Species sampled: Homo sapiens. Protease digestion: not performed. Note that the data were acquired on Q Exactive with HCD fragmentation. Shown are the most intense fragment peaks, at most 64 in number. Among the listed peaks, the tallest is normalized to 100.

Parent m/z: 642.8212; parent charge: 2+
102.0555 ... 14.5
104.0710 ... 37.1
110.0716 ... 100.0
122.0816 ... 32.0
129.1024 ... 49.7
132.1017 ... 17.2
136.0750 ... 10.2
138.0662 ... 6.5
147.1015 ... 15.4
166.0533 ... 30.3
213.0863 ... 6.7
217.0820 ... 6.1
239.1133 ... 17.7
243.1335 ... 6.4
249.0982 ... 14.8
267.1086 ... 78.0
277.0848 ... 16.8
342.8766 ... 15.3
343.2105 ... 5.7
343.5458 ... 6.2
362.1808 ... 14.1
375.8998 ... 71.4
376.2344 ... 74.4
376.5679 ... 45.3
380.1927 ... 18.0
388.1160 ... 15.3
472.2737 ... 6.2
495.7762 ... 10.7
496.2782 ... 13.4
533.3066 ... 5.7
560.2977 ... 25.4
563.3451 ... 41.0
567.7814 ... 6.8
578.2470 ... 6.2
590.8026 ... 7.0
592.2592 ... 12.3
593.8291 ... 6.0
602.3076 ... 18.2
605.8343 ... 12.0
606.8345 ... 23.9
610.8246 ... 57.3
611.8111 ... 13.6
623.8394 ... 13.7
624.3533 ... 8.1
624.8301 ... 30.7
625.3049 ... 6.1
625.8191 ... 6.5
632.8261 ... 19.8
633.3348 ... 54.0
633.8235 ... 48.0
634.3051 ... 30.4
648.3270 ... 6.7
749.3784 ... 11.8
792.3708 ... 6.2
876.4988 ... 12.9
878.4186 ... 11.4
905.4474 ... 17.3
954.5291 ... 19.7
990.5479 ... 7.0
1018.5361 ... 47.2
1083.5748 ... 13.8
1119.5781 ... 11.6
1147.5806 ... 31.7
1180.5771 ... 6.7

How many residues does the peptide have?
10 residues.

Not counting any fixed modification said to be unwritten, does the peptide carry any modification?
Yes, this peptide has oxidation on M10.

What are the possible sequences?
HEILRQVNEM(ox), probability 0.99

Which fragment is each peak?
102.0555 immonium E | 110.0716 immonium H | 166.0533 y1 | 239.1133 a2 | 249.0982 b2-H2O | 267.1086 b2 | 277.0848 y2-H2O | 362.1808 b3-H2O | 380.1927 b3 | 495.7762 b8^2 | 496.2782 b8^2 iso1 | 560.2977 b9^2 | 610.8246 precursor-CH4SO^2 | 633.8235 precursor-H2O^2 | 634.3051 precursor-NH3^2 | 792.3708 y6 | 876.4988 b7 | 905.4474 y7 | 990.5479 b8 | 1018.5361 y8 | 1083.5748 y9-CH4SO | 1119.5781 b9 | 1147.5806 y9

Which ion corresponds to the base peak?
That's immonium H at m/z 110.0716, in other words the immonium ion of histidine.

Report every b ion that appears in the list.
b2, b3, b7, b8 and b9.

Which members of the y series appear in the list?
y1, y6, y7, y8 and y9.

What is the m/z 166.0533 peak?
The m/z 166.0533 peak is y1, meaning the last residue (M), charge 1+.